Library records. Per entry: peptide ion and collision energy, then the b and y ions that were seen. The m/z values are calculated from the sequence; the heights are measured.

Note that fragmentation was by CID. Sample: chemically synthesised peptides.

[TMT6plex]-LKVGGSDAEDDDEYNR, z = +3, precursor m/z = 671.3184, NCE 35
MZ:289.162 intensity:12 ion:y2
MZ:386.250 intensity:16 ion:b6(2+)
MZ:406.164 intensity:8 ion:y6(2+)
MZ:443.763 intensity:32 ion:b7(2+)
MZ:452.225 intensity:20 ion:y3
MZ:463.678 intensity:12 ion:y7(2+)
MZ:471.349 intensity:40 ion:b2
MZ:479.282 intensity:28 ion:b8(2+)
MZ:528.199 intensity:12 ion:y8(2+)
MZ:543.803 intensity:72 ion:b9(2+)
MZ:563.718 intensity:28 ion:y9(2+)
MZ:570.418 intensity:28 ion:b3
MZ:581.268 intensity:20 ion:y4
MZ:601.317 intensity:44 ion:b10(2+)
MZ:621.231 intensity:28 ion:y10(2+)
MZ:627.439 intensity:76 ion:b4
MZ:658.830 intensity:100 ion:b11(2+)
MZ:664.747 intensity:48 ion:y11(2+)
MZ:684.461 intensity:12 ion:b5
MZ:696.295 intensity:20 ion:y5
MZ:716.344 intensity:28 ion:b12(2+)
MZ:721.769 intensity:24 ion:y13(2+)
MZ:771.493 intensity:52 ion:b6
MZ:780.865 intensity:36 ion:b13(2+)
MZ:811.322 intensity:32 ion:y6
MZ:835.350 intensity:32 ion:y15(2+)
MZ:862.397 intensity:12 ion:b14(2+)
MZ:886.520 intensity:16 ion:b7
MZ:919.418 intensity:16 ion:b15(2+)
MZ:926.349 intensity:76 ion:y7
MZ:957.557 intensity:8 ion:b8
MZ:1055.391 intensity:36 ion:y8
MZ:1126.428 intensity:24 ion:y9
MZ:1241.455 intensity:8 ion:y10

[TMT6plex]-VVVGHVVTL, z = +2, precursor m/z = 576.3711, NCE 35
MZ:233.150 intensity:2 ion:y2
MZ:332.218 intensity:1 ion:y3
MZ:361.232 intensity:65 ion:b5(2+)
MZ:410.766 intensity:100 ion:b6(2+)
MZ:428.307 intensity:1 ion:b2
MZ:460.300 intensity:94 ion:b7(2+)
MZ:510.824 intensity:45 ion:b8(2+)
MZ:527.375 intensity:3 ion:b3
MZ:584.397 intensity:8 ion:b4
MZ:721.456 intensity:12 ion:b5
MZ:820.524 intensity:10 ion:b6
MZ:919.593 intensity:3 ion:b7

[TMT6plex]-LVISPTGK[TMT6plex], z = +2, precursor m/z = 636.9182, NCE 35
MZ:343.254 intensity:51 ion:b1
MZ:376.276 intensity:8 ion:y1
MZ:433.297 intensity:15 ion:y2
MZ:442.323 intensity:82 ion:b2
MZ:534.345 intensity:7 ion:y3
MZ:555.407 intensity:74 ion:b3
MZ:631.398 intensity:21 ion:y4
MZ:642.439 intensity:16 ion:b4
MZ:718.430 intensity:100 ion:y5
MZ:831.514 intensity:84 ion:y6
MZ:840.539 intensity:4 ion:b6
MZ:897.561 intensity:3 ion:b7
MZ:930.582 intensity:60 ion:y7

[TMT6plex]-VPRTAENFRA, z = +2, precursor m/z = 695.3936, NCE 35
MZ:329.239 intensity:16 ion:b1
MZ:377.742 intensity:1 ion:b5(2+)
MZ:393.224 intensity:2 ion:y3
MZ:404.701 intensity:1 ion:y7(2+)
MZ:442.264 intensity:4 ion:b6(2+)
MZ:499.285 intensity:3 ion:b7(2+)
MZ:507.267 intensity:29 ion:y4
MZ:531.278 intensity:24 ion:y9(2+)
MZ:572.819 intensity:14 ion:b8(2+)
MZ:582.393 intensity:15 ion:b3
MZ:636.310 intensity:9 ion:y5
MZ:650.870 intensity:100 ion:b9(2+)
MZ:683.440 intensity:7 ion:b4
MZ:707.347 intensity:3 ion:y6
MZ:754.477 intensity:3 ion:b5
MZ:808.395 intensity:7 ion:y7
MZ:883.520 intensity:26 ion:b6
MZ:964.496 intensity:2 ion:y8
MZ:997.563 intensity:3 ion:b7
MZ:1061.549 intensity:5 ion:y9
MZ:1144.631 intensity:17 ion:b8

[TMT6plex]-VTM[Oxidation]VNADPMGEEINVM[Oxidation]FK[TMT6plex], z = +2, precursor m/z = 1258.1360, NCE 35
MZ:523.344 intensity:8 ion:y2
MZ:676.390 intensity:4 ion:b4
MZ:790.433 intensity:4 ion:b5
MZ:861.470 intensity:8 ion:b6
MZ:976.497 intensity:100 ion:b7
MZ:1204.590 intensity:8 ion:b9
MZ:1539.775 intensity:100 ion:y11
MZ:1654.802 intensity:4 ion:y12
MZ:1839.882 intensity:4 ion:y14

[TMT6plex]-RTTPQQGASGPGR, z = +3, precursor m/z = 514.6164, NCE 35
MZ:175.119 intensity:3 ion:y1
MZ:244.163 intensity:2 ion:b2(2+)
MZ:272.646 intensity:2 ion:y6(2+)
MZ:294.687 intensity:13 ion:b3(2+)
MZ:329.193 intensity:3 ion:y3
MZ:343.213 intensity:2 ion:b4(2+)
MZ:365.186 intensity:1 ion:y8(2+)
MZ:386.271 intensity:7 ion:b1
MZ:407.243 intensity:9 ion:b5(2+)
MZ:429.215 intensity:3 ion:y9(2+)
MZ:471.272 intensity:19 ion:b6(2+)
MZ:473.247 intensity:11 ion:y5
MZ:477.741 intensity:5 ion:y10(2+)
MZ:487.319 intensity:4 ion:b2
MZ:499.783 intensity:100 ion:b7(2+)
MZ:535.301 intensity:8 ion:b8(2+)
MZ:544.284 intensity:7 ion:y6
MZ:578.789 intensity:7 ion:y12(2+)
MZ:588.367 intensity:2 ion:b3
MZ:601.305 intensity:22 ion:y7
MZ:607.328 intensity:20 ion:b10(2+)
MZ:655.854 intensity:3 ion:b11(2+)
MZ:684.365 intensity:18 ion:b12(2+)
MZ:685.419 intensity:3 ion:b4
MZ:729.364 intensity:8 ion:y8
MZ:813.478 intensity:2 ion:b5
MZ:954.475 intensity:6 ion:y10
MZ:1055.523 intensity:1 ion:y11

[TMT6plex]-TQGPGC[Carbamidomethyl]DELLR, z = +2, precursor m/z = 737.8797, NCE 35
MZ:288.203 intensity:2 ion:y2
MZ:331.218 intensity:16 ion:b1
MZ:401.287 intensity:19 ion:y3
MZ:431.708 intensity:5 ion:y7(2+)
MZ:459.276 intensity:27 ion:b2
MZ:480.234 intensity:2 ion:y8(2+)
MZ:516.298 intensity:28 ion:b3
MZ:530.330 intensity:99 ion:y4
MZ:645.357 intensity:6 ion:y5
MZ:670.372 intensity:7 ion:b5
MZ:805.387 intensity:3 ion:y6
MZ:830.403 intensity:10 ion:b6
MZ:862.409 intensity:4 ion:y7
MZ:945.430 intensity:100 ion:b7
MZ:959.461 intensity:26 ion:y8
MZ:1016.483 intensity:39 ion:y9
MZ:1074.472 intensity:35 ion:b8
MZ:1144.542 intensity:12 ion:y10
MZ:1187.556 intensity:22 ion:b9
MZ:1300.641 intensity:24 ion:b10

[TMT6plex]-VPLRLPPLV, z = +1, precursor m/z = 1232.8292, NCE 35
MZ:425.276 intensity:25 ion:y4
MZ:426.291 intensity:3 ion:b2
MZ:538.360 intensity:4 ion:y5
MZ:539.375 intensity:9 ion:b3
MZ:694.461 intensity:9 ion:y6
MZ:695.477 intensity:100 ion:b4
MZ:807.545 intensity:3 ion:y7
MZ:808.561 intensity:60 ion:b5
MZ:904.598 intensity:32 ion:y8
MZ:905.613 intensity:4 ion:b6
MZ:1002.666 intensity:2 ion:b7
MZ:1115.750 intensity:45 ion:b8